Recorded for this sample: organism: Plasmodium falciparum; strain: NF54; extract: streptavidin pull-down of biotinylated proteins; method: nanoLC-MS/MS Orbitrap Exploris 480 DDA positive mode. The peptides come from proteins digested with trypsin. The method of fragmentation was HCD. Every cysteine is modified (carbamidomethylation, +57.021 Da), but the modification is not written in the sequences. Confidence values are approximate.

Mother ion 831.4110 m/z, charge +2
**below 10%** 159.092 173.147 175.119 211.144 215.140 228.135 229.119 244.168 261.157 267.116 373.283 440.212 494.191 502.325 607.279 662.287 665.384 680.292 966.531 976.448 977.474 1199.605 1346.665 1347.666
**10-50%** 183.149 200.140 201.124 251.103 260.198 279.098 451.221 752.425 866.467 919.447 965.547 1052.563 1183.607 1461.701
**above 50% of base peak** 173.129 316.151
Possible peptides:
1) SIDYMSVNSYEILK	0.99
Theoretical neutral mass: 1660.8018 Da
Matched intensity: 74%
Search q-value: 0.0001
Observed mass: 1660.807 Da
Fragment assignments: y2+ 260.198 | y3+ 373.283 | y4+ 502.325 | y5+ 665.384 | y6+ 752.425 | y7+ 866.467 | y8+ 965.547 | y9+ 1052.563 | y10+ 1183.607 | y11+ 1346.665 | y12+ 1461.701 | b2+ 201.124 | b3+ 316.151 | a2+ 173.129 | int. ID 229.119 | int. SY 251.103 | int. DY 279.098 | int. NSYE 494.191 | y11+ 13C 1347.666